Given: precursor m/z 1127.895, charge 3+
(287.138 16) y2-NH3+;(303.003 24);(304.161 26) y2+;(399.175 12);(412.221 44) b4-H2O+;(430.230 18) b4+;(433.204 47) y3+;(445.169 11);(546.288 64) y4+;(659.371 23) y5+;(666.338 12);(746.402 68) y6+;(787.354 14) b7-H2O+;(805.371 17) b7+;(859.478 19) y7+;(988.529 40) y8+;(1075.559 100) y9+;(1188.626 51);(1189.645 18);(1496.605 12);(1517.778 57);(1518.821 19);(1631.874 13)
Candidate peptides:
1. VQTTPDYSPQEAFTN[+0.9840]AITDLISELSLLEER 50%
2. VQTTPDYSPQ[+0.9840]EAFTNAITDLISELSLLEER 20%
3. VQTTPDYSPQEAFTNAITDLISELSLLEER selected as M+1 20%
Neutral mass: 3380.663 Da

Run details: The specimen is from Homo sapiens. Recorded for this sample: material: cell line; strain: OVSAHO. Digestion of the proteins employed trypsin. Which fragmentation method? HCD.